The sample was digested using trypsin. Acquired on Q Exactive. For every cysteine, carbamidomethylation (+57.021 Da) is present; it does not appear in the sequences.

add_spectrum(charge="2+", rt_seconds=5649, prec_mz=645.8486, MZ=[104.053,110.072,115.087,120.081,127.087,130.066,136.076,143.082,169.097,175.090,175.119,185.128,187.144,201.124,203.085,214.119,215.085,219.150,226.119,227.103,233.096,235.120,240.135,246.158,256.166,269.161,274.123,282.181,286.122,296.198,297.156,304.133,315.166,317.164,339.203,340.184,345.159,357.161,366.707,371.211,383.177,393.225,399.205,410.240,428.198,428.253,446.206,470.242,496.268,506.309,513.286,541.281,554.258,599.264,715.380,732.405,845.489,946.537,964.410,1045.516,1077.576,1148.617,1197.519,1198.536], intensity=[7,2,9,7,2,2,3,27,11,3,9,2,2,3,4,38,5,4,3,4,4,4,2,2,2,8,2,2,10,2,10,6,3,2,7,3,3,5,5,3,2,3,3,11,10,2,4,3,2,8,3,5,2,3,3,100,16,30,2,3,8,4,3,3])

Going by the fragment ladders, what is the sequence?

Precursor (2+) at m/z 645.8486: neutral mass 1289.683 Da.

The y series is read from the C-terminus and starts from water plus a proton (19.018):
y1 175.119: +156.101 = R
y2 246.158: +71.039 = A
y3 393.225: +147.067 = F
y4 506.309: +113.084 = L/I
y6 732.405: +226.096 = possibly E + P (order not shown)
y7 845.489: +113.084 = L/I
y8 946.537: +101.048 = T
y9 1077.576: +131.039 = M
y10 1148.617: +71.041 = A
Final y -> MH+: 142.07 = perhaps A + A

Here is the b series, read from the N-terminus and starting from a proton (1.007):
b2 143.082: +142.075 = perhaps A + A
b3 214.119: +71.037 = A
b4 345.159: +131.040 = M
b5 446.206: +101.047 = T

So far the sequence reads {142.075}AMTL{226.096}LFAR, with masses in place of the unread parts. Mass does not tell L from I, so L stands for either.

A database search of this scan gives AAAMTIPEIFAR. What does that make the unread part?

Gap 142.075 -> AA (142.074)
Gap 226.096 -> PE (226.095)
Its calculated mass is 1289.680 Da, and the precursor gives 1289.683.

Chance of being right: 0.99
Ions assigned: 175.119 y1, 246.158 y2, 393.225 y3, 506.309 y4, 732.405 y6, 366.707 y6(2+), 845.489 y7, 946.537 y8, 1077.576 y9, 1148.617 y10, 143.082 b2, 214.119 b3, 345.159 b4, 446.206 b5, 715.380 y6-NH3, 428.198 b5-H2O, 541.281 b6-H2O, 115.087 a2, 317.164 a4, 175.090 internal-AM-CO, 203.085 internal-AM, 215.085 internal-MT-H2O, 227.103 internal-PE, 233.096 internal-MT, 274.123 internal-AAM, 286.122 internal-AMT-H2O, 304.133 internal-AMT, 340.184 internal-IPE, 104.053 imm. M, 120.081 imm. F